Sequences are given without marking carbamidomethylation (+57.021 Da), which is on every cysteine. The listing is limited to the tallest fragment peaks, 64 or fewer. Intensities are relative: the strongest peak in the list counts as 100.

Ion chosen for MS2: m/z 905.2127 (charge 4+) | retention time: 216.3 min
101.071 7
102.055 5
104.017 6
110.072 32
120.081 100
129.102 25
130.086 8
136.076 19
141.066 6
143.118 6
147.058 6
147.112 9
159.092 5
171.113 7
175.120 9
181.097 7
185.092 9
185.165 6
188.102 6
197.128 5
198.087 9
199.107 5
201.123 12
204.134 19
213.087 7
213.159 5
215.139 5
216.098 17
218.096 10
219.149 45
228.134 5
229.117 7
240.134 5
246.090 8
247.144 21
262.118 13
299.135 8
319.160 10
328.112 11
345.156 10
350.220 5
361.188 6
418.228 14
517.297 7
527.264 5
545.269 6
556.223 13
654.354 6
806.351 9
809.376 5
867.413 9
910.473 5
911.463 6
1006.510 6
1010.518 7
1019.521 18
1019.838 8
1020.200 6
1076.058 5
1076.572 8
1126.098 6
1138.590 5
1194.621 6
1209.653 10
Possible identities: {"VFNTTPDDLDLHVIYDVSHNIAKVEQHVVDGK": "90%"}
Mass error: +1.5 ppm
Explained intensity: 76%
Bond coverage: 13 of 31
Protein's organism: Homo sapiens
Annotated peaks: 101.071 imm. Q, 102.055 imm. E, 110.072 imm. H, 120.081 imm. F, 129.102 y1-H2O, 130.086 y1-NH3, 136.076 imm. Y, 147.112 y1, 171.113 int(TP-CO), 181.097 int(TP-H2O), 185.092 int(PD-CO), 185.165 int(VI-CO), 188.102 int(NT-CO), 198.087 int(NT-H2O), 199.107 int(TP), 201.123 int(DL-CO), 204.134 y2, 213.087 int(PD), 213.159 int(VI), 216.098 int(NT), 219.149 a2, 228.134 int(NI), 229.117 int(DL), 247.144 b2, 262.118 int(FN), 319.160 y3, 328.112 int(PDD), 350.220 int(LHV), 361.188 b3, 418.228 y4, 517.297 y5, 545.269 b5-H2O, 556.223 int(PDDLD), 654.354 y6, 911.463 y8, 1010.518 y9, 1019.521 y18^2, 1076.058 y19^2, 1209.653 y11

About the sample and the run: Organism(s): Homo sapiens. Sample details: strain: ZR-75-1; material: cultured breast cancer cells; health: breast carcinoma cell line; method: label-free LC-MS/MS, Q Exactive. The sample was digested using trypsin. Fragmentation type: HCD.